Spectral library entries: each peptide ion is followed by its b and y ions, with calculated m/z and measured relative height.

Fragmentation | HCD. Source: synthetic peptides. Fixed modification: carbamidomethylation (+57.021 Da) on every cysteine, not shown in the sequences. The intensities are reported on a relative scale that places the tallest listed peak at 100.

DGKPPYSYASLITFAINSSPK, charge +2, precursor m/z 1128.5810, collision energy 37
BEGIN PEAKS
147.113 Th / 29 (y1)
244.166 Th / 100 (y2)
301.151 Th / 13 (b3)
331.198 Th / 25 (y3)
398.203 Th / 23 (b4)
418.230 Th / 14 (y4)
532.273 Th / 38 (y5)
645.357 Th / 16 (y6)
658.320 Th / 14 (b6)
716.394 Th / 13 (y7)
863.462 Th / 14 (y8)
964.510 Th / 23 (y9)
978.509 Th / 42 (y18^2)
1077.594 Th / 15 (y10)
1277.710 Th / 15 (y12)
1348.747 Th / 13 (y13)
END PEAKS

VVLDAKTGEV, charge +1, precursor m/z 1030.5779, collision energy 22
BEGIN PEAKS
427.255 Th / 8 (b4)
498.292 Th / 32 (b5)
533.293 Th / 23 (y5)
604.330 Th / 37 (y6)
626.387 Th / 40 (b6)
719.357 Th / 6 (y7)
727.435 Th / 60 (b7)
784.456 Th / 18 (b8)
832.441 Th / 12 (y8)
913.499 Th / 100 (b9)
END PEAKS

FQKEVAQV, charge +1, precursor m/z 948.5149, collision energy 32
BEGIN PEAKS
246.145 Th / 6 (y2)
276.134 Th / 63 (b2)
317.182 Th / 4 (y3)
404.229 Th / 17 (b3)
533.272 Th / 100 (b4)
632.340 Th / 61 (b5)
673.388 Th / 35 (y6)
703.377 Th / 46 (b6)
831.436 Th / 23 (b7)
END PEAKS